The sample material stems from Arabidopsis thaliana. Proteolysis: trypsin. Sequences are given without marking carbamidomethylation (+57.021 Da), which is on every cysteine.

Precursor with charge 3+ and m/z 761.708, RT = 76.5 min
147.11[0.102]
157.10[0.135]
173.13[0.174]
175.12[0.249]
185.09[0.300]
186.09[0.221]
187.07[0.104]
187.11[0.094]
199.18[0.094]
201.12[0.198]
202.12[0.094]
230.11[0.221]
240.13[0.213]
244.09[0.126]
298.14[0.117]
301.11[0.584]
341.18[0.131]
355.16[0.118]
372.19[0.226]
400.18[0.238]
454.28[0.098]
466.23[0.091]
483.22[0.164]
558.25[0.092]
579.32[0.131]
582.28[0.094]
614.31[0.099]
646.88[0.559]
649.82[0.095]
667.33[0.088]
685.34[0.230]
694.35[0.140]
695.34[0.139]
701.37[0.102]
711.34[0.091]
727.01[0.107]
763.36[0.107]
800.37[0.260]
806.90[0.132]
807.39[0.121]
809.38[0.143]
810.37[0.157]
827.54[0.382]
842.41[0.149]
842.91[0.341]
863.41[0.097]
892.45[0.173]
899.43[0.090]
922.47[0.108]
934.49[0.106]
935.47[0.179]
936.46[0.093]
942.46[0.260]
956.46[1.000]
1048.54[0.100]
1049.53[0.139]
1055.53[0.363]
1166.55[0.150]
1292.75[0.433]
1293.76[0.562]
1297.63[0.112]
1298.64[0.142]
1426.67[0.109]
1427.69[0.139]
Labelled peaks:
* 147.11 = y1 +K
* 454.28 = y4 +HGI
* 614.31 = y5 +C
* 685.34 = y6 +A
* 800.37 = y7 +D
* 899.43 = y8 +V
* 956.46 = y9 +G
* 1055.53 = y10 +V
* 1297.63 = y12 +NQ
* 1426.67 = y13 +E
* 763.36 = y14(2+) +V
* 806.90 = y15(2+) +S
* 842.41 = y16(2+) +A
* 942.46 = y18(2+) +TV
* 1049.53 = y20(2+) +DV
* 186.09 = b3 +GGA
* 301.11 = b4 +D
* 400.18 = b5 +V
* 1166.55 = y11-NH3
* 483.22 = b6-H2O
* 582.28 = b7-H2O
* 372.19 = a5
* 244.09 = internal GAD
* 1298.64 = y12 isotope
Assignment: GGADVTVASVENQVGVDACHGIK (confidence 99%)
Mods: only the fixed ones
Chemical formula: C94H155N29O35S
Cleavages seen: 16 of 22
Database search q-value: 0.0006
Precursor neutral mass: 2282.102 Da
Residues the ladder does not order: G1-A3, T6-V7, N12-Q13, H20-I22